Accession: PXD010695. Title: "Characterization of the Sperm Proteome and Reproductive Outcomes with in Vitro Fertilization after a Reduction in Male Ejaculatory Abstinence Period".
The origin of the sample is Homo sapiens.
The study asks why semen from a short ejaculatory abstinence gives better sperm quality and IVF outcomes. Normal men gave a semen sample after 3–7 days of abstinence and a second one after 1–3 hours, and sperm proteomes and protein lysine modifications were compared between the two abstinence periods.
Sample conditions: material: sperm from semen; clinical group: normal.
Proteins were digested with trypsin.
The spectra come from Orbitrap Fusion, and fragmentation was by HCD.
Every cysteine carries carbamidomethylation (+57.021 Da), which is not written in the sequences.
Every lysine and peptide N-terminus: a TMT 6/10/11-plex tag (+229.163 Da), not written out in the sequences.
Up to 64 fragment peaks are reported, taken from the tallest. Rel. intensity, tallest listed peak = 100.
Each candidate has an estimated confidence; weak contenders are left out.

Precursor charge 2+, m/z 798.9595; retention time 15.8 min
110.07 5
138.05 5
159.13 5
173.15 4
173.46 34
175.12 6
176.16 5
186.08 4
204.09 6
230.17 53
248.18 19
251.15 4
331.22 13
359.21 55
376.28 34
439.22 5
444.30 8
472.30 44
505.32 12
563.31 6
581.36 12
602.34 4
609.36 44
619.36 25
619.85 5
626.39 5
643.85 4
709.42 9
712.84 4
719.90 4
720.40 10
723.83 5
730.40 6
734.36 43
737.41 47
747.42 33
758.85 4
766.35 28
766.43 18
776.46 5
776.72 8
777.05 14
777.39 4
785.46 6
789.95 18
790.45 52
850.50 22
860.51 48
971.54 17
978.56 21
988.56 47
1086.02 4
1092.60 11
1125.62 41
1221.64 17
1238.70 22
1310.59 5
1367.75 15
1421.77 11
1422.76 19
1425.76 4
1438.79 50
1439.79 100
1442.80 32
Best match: ELHQLQNEK (secure, 99%)
Chemical formula: C64[13C]8H119N17[15N]2O21
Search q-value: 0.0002
Order not fixed by the main ion series: none
Assignments: 376.28 (y1) | 505.32 (y2) | 619.36 (y3) | 747.42 (y4) | 860.51 (y5) | 988.56 (y6) | 1125.62 (y7) | 563.31 (y7++) | 1238.70 (y8) | 619.85 (y8++) | 359.21 (b1) | 472.30 (b2) | 609.36 (b3) | 737.41 (b4) | 850.50 (b5) | 978.56 (b6) | 1092.60 (b7) | 1221.64 (b8) | 602.34 (y3-NH3) | 730.40 (y4-NH3) | 971.54 (y6-NH3) | 331.22 (a1) | 444.30 (a2) | 581.36 (a3) | 709.42 (a4) | 789.95 (precursor-H2O++) | 790.45 (precursor-NH3++) | 251.15 (int. LH) | 110.07 (imm(H)) | 230.17 (cleaved tag)